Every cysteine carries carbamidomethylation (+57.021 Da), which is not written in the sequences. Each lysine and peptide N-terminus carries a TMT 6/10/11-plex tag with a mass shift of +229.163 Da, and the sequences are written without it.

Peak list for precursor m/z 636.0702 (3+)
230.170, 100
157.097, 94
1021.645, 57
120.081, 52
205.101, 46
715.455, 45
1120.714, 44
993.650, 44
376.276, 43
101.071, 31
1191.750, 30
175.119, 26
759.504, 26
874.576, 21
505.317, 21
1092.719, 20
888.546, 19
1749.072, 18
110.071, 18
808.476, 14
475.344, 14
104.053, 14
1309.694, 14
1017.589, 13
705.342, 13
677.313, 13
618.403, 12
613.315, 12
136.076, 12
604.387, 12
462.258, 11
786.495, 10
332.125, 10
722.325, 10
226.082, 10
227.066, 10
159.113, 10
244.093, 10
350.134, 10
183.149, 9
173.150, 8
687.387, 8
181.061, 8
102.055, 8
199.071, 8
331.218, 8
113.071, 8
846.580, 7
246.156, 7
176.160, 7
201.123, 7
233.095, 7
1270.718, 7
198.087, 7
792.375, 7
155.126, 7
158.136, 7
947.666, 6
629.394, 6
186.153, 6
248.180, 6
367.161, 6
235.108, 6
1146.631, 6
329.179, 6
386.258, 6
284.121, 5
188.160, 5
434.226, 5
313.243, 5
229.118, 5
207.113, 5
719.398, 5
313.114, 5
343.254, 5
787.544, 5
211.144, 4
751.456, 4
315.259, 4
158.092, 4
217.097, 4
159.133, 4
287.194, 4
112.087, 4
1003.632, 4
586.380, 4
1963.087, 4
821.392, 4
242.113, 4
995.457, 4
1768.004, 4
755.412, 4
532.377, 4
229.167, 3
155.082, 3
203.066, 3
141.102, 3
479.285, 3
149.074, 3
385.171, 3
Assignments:
- 376.276: y1 +K
- 505.317: y2 +E
- 618.403: y3 +L
- 715.455: y4 +P
- 786.495: y5 +A
- 343.254: b1 +I
- 787.544: b3 +KS
- 874.576: b4 +S
- 1021.645: b5 +F
- 1120.714: b6 +V
- 1191.750: b7 +A
- 1003.632: b5-H2O
- 315.259: a1
- 846.580: a4
- 993.650: a5
- 1092.719: a6
- 102.055: immonium E
- 120.081: immonium F
- 230.170: tag ion
Top candidate: IKSSFVAPLEK
Probability: 0.99
Elemental formula: C81[13C]12H155N16[15N]3O22
Explained intensity: 40%
Protein match: Pigment epithelium-derived factor (SERPINF1, P36955)
Residues: 150-160
Measured neutral mass: 1905.189 Da

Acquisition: The sample under study is from Homo sapiens. Conditions of this sample: material: esophageal biopsy; multiplexed: Barrett's esophagus, paired adjacent normal and non-Barrett's control biopsies. Proteins were cut into peptides with trypsin. Which instrument? Q Exactive HF-X. Fragment peaks have been charge-reduced to 1+ wherever their charge could be determined.